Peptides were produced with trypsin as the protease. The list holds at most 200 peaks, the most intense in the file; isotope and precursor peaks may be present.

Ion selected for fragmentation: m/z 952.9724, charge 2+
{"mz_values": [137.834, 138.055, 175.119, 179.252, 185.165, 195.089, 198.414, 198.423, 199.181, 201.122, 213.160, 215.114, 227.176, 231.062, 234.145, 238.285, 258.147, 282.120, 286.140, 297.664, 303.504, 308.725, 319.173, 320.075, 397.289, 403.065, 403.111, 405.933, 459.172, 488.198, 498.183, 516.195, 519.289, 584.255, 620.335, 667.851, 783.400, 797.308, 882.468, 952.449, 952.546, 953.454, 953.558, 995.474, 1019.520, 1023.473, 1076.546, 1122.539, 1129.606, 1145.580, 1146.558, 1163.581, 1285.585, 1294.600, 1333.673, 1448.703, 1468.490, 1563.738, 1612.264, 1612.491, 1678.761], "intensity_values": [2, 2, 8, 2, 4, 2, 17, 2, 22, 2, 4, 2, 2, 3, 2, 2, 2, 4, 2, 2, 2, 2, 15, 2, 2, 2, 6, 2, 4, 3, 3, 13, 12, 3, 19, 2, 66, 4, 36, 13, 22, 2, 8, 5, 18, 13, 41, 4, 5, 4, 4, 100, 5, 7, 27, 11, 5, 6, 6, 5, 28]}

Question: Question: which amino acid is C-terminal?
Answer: The residue is arginine (R).

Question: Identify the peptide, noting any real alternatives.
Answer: LIDDN[Deamidated]GISGHVYTTVSGR
Estimated probability: 0.99

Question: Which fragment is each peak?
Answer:
- 1163.581: y11
- 783.400: y7
- 1076.546: y10
- 882.468: y8
- 1678.761: y16
- 1333.673: y13
- 199.181: a2
- 620.335: y6
- 1019.520: y9
- 319.173: y3
- 1023.473: b10
- 519.289: y5
- 1448.703: y14
- 175.119: y1
- 403.111: int(DDN[Deamidated]G)
- 1563.738: y15
- 995.474: a10
- 1146.558: y11-NH3
- 1122.539: b11
- 282.120: int(SGH)
- 1145.580: y11-H2O
- 459.172: int(IDDN[Deamidated])
- 231.062: int(DD)
- 201.122: int(IS)
- 286.140: int(N[Deamidated]GI)
- 227.176: b2
- 258.147: int(GIS)
- 195.089: int(GH)
- 215.114: y2-NH3

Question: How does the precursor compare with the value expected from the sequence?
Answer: Error in ppm: +1.4 (calculated m/z 952.9711).

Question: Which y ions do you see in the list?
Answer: y1, y3, y5, y6, y7, y8, y9, y10, y11, y13, y14, y15 and y16.

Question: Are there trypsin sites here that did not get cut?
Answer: None present.

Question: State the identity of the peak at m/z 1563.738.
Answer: For m/z 1563.738, the assignment is y15: the last 15 residues (DNGISGHVYTTVSGR), charge 1+.